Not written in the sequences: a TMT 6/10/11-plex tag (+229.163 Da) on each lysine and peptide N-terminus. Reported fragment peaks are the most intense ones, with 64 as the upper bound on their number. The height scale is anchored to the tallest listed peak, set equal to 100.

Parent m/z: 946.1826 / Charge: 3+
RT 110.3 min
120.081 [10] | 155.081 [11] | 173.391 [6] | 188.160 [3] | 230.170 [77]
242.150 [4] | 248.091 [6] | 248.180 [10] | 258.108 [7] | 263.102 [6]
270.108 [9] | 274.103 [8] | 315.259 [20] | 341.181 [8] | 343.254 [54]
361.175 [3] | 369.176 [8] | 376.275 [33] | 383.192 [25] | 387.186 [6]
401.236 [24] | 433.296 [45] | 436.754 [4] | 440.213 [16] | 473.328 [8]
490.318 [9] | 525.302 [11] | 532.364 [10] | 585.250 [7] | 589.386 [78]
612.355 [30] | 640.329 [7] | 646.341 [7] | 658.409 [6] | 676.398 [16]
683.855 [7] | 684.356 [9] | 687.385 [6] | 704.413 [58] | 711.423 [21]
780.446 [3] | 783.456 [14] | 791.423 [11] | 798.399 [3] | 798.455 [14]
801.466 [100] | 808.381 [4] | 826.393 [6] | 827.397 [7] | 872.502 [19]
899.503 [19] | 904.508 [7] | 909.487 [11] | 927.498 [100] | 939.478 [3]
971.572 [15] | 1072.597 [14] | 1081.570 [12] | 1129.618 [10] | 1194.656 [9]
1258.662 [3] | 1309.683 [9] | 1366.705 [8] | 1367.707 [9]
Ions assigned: 155.08 is internal PG, 230.17 is tag ion, 270.11 is internal PGD, 274.10 is internal SGE, 315.26 is a1, 343.25 is b1, 369.18 is internal PGDV, 376.28 is y1, 383.19 is internal PGLD, 387.19 is internal LSGE, 401.24 is y6^2, 433.30 is y2, 436.75 is y7^2, 440.21 is internal PGLDG, 532.36 is y3, 585.25 is internal PGDVSE, 589.39 is y4, 612.36 is b4, 687.39 is y5-17, 704.41 is y5, 711.42 is b5, 780.45 is b6-18, 783.46 is y6-18, 798.46 is b6, 801.47 is y6, 872.50 is y7, 899.50 is a7, 909.49 is b7-18, 927.50 is b7, 971.57 is y8, 1081.57 is b9, 1194.66 is b10, 1309.68 is b11, 1366.71 is b12, 1367.71 is b12 iso1
Candidate peptides:
#1 IPGDVSEPGLDGLSGELVAPDGVGK: 99%
Elemental formula: C119[13C]8H208N28[15N]2O42; Monoisotopic mass: 2835.5271 Da; Precursor mass error: -0.4 ppm; Matched intensity: 81%; Cleavages seen: 17 of 24; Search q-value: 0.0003; Source protein: 6-phosphofructo 2-kinase/fructose 2,6-bisphosphatase long form (Pfrx, Q9VWH7); Location: 667-691; Neutral mass: 2835.526 Da; Order not fixed by the main ion series: P2-D4, P8-G9, L13-L17

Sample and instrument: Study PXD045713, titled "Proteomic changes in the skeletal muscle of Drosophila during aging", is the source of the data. organism=Drosophila melanogaster. The proteins were cleaved with trypsin. Fragment spectra were generated by HCD and measured on Orbitrap Fusion.